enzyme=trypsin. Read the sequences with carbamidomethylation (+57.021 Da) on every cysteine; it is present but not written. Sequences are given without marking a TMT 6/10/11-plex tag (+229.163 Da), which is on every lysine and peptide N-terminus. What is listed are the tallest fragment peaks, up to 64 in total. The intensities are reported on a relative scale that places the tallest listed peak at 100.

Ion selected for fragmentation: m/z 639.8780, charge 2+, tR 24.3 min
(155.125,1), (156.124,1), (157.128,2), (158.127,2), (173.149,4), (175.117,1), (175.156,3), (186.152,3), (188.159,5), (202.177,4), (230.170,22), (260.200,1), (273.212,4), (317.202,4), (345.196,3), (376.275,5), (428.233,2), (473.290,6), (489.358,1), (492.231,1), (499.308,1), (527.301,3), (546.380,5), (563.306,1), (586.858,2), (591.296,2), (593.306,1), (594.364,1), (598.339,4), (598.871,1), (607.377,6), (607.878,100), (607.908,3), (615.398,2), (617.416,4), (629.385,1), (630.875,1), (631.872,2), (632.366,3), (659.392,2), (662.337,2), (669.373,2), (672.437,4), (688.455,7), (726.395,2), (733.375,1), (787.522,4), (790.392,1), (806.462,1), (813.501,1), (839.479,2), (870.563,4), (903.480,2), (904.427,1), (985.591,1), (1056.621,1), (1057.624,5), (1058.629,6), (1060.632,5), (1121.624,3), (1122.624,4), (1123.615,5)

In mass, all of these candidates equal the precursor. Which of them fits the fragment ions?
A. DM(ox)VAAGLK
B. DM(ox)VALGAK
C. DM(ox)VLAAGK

The answer is A.

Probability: 99%
Ions assigned:
607.878	parent-CH4SO 2+
230.170	cleaved tag
688.455	y5
546.380	y3
376.275	y1
617.416	y4
317.202	a1
598.339	b4-CH4SO
787.522	y6
870.563	y7-CH4SO
345.196	b1
527.301	b3-CH4SO
591.296	b3
662.337	b4
726.395	b6-CH4SO
669.373	b5-CH4SO
839.479	b7-CH4SO
428.233	b2-CH4SO
903.480	b7
492.231	b2
630.875	parent-H2O 2+
733.375	b5
563.306	a3
790.392	b6
489.358	y2